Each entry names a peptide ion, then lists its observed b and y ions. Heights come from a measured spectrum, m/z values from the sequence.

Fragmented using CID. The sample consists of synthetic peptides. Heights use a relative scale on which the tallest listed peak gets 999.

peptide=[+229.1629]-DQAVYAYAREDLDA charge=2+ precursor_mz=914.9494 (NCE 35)
345.197, 60 b1; 473.256, 40 b2;
544.293, 70 b3; 634.335, 50 b9^2;
643.361, 90 b4; 698.857, 30 b10^2;
718.337, 10 y6; 756.370, 490 b11^2;
789.374, 30 y7; 806.425, 70 b5;
812.912, 90 b12^2; 870.426, 999 b13^2;
877.462, 80 b6; 952.437, 20 y8;
1023.474, 30 y9; 1040.525, 40 b7;
1111.562, 20 b8; 1186.537, 70 y10;
1285.606, 20 y11; 1356.643, 20 y12;
1484.702, 30 y13

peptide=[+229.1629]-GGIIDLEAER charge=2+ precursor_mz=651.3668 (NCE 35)
287.192, 40 b1; 344.213, 40 b2;
375.199, 200 y3; 457.297, 120 b3;
504.241, 20 y4; 570.381, 100 b4;
617.325, 939 y5; 685.408, 999 b5;
732.352, 40 y6; 798.492, 100 b6;
845.436, 80 y7; 927.535, 310 b7;
958.520, 20 y8; 998.572, 90 b8;
1015.542, 30 y9; 1127.615, 190 b9

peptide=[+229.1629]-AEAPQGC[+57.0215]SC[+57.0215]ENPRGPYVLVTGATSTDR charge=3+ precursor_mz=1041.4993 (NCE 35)
301.207, 21 b1; 430.250, 172 b2;
501.287, 172 b3; 579.273, 11 y5;
598.340, 11 b4; 641.836, 11 y12^2;
690.362, 21 y13^2; 707.332, 43 y7;
726.398, 43 b5; 783.420, 21 b6;
796.923, 43 y15^2; 808.380, 64 y8;
843.880, 140 b13^2; 845.450, 129 y16^2;
872.391, 21 b14^2; 902.471, 301 y17^2;
907.448, 86 y9; 920.917, 32 b15^2;
943.451, 75 b7; 966.992, 21 y18^2;
1002.449, 75 b16^2; 1020.532, 451 y10;
1030.483, 43 b8; 1051.983, 86 b17^2;
1090.524, 75 y20^2; 1108.525, 161 b18^2;
1119.600, 32 y11; 1158.059, 193 b19^2;
1170.539, 64 y21^2; 1190.513, 43 b9;
1199.050, 97 y22^2; 1208.583, 64 b20^2;
1237.094, 43 b21^2; 1263.079, 32 y23^2;
1272.612, 75 b22^2; 1282.664, 32 y12;
1311.605, 784 y24^2; 1319.556, 183 b10;
1323.136, 75 b23^2; 1347.124, 430 y25^2;
1366.652, 32 b24^2; 1379.717, 54 y13;
1411.645, 215 y26^2; 1417.176, 43 b25^2;
1433.599, 215 b11; 1436.738, 172 y14;
1474.689, 999 b26^2; 1689.892, 11 y16

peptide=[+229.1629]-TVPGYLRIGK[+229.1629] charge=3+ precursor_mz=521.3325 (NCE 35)
331.218, 90 b1; 351.745, 30 y4^2;
376.276, 110 y1; 408.287, 40 y5^2;
430.286, 200 b2; 433.297, 370 y2;
489.819, 20 y6^2; 508.808, 180 b7^2;
546.381, 330 y3; 565.350, 20 b8^2;
566.856, 450 y8^2; 584.361, 130 b4;
593.861, 40 b9^2; 616.390, 170 y9^2;
702.482, 999 y4; 747.424, 200 b5;
860.508, 50 b6; 978.630, 20 y6;
1132.704, 20 y8

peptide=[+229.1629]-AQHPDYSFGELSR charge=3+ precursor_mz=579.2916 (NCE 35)
175.119, 40 y1; 262.151, 20 y2;
283.666, 70 b3^2; 301.207, 40 b1;
332.192, 10 b4^2; 375.235, 90 y3;
389.706, 440 b5^2; 398.203, 20 y7^2;
429.266, 180 b2; 471.238, 140 b6^2;
479.735, 30 y8^2; 504.278, 70 y4;
514.754, 150 b7^2; 537.249, 60 y9^2;
561.299, 559 y5; 566.325, 999 b3;
585.775, 140 y10^2; 588.288, 50 b8^2;
616.799, 60 b9^2; 654.304, 20 y11^2;
663.378, 20 b4; 681.320, 150 b10^2;
708.367, 290 y6; 718.334, 50 y12^2;
737.862, 50 b11^2; 778.405, 30 b5;
781.378, 80 b12^2; 795.400, 290 y7;
958.463, 290 y8; 1073.490, 100 y9;
1170.543, 60 y10

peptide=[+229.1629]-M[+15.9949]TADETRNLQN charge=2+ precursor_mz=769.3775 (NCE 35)
261.119, 10 y2; 377.206, 60 b1;
478.253, 50 b2; 488.246, 10 y4;
495.236, 20 y8^2; 525.758, 70 b7^2;
549.290, 50 b3; 581.278, 20 y10^2;
582.779, 70 b8^2; 639.321, 100 b9^2;
644.347, 40 y5; 664.317, 629 b4;
703.351, 999 b10^2; 745.395, 589 y6;
793.360, 320 b5; 874.438, 779 y7;
894.408, 50 b6; 989.465, 80 y8;
1050.509, 30 b7; 1060.502, 80 y9;
1161.549, 140 y10; 1277.636, 40 b9

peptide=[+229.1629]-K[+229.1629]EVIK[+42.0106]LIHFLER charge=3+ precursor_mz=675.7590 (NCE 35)
294.218, 20 b1^2; 304.162, 40 y2;
351.190, 110 y5^2; 358.739, 330 b2^2;
407.732, 80 y6^2; 408.273, 360 b3^2;
417.246, 80 y3; 464.815, 250 b4^2;
549.327, 809 y8^2; 564.314, 470 y4;
587.428, 220 b1; 605.869, 130 y9^2;
606.410, 999 b6^2; 655.403, 300 y10^2;
662.952, 400 b7^2; 701.373, 500 y5;
716.471, 100 b2; 719.924, 60 y11^2;
731.482, 160 b8^2; 805.016, 300 b9^2;
814.457, 330 y6; 815.539, 240 b3;
861.558, 180 b10^2; 926.079, 380 b11^2;
927.541, 450 y7; 928.623, 210 b4;
1097.647, 200 y8; 1098.729, 150 b5;
1210.731, 80 y9; 1211.813, 120 b6;
1309.799, 30 y10; 1324.897, 90 b7;
1438.842, 20 y11

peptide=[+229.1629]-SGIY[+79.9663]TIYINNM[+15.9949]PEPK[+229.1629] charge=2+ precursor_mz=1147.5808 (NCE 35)
374.224, 20 b2; 376.276, 150 y1;
473.328, 410 y2; 487.308, 60 b3;
537.776, 10 y7^2; 602.371, 40 y3;
675.850, 20 y9^2; 699.424, 330 y4;
730.337, 50 b4; 732.392, 40 y10^2;
782.916, 60 y11^2; 831.385, 70 b5;
846.459, 90 y5; 904.431, 50 y12^2;
944.469, 280 b6; 960.502, 90 y6;
960.973, 70 y13^2; 989.483, 80 y14^2;
1074.545, 310 y7; 1107.532, 999 b7;
1187.629, 130 y8; 1220.617, 300 b8;
1334.660, 110 b9; 1350.693, 200 y9;
1448.702, 90 b10; 1463.777, 40 y10;
1564.824, 40 y11; 1595.738, 180 b11;
1692.791, 10 b12; 1807.854, 20 y12;
1821.833, 140 b13; 1918.886, 20 b14;
1920.938, 20 y13; 1977.959, 20 y14

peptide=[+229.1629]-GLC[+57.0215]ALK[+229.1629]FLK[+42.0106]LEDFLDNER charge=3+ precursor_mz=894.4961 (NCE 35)
304.162, 20 y2; 418.204, 150 y3;
533.231, 10 y4; 551.346, 120 b6^2;
560.306, 30 b3; 624.881, 250 b7^2;
631.344, 60 b4; 681.423, 280 b8^2;
717.367, 30 y11^2; 744.428, 70 b5;
766.475, 539 b9^2; 793.384, 380 y6;
823.017, 160 b10^2; 908.411, 90 y7;
945.052, 999 b12^2; 969.530, 60 y13^2;
1018.586, 130 b13^2; 1026.072, 30 y14^2;
1037.453, 80 y8; 1061.591, 110 y15^2;
1075.128, 50 b14^2; 1101.685, 20 b6;
1132.642, 340 b15^2; 1141.606, 90 y16^2;
1150.537, 120 y9; 1189.663, 30 b16^2;
1198.148, 30 y17^2; 1248.754, 10 b7;
1254.185, 180 b17^2; 1320.643, 140 y10;
1361.838, 20 b8; 1433.727, 30 y11;
1580.796, 60 y12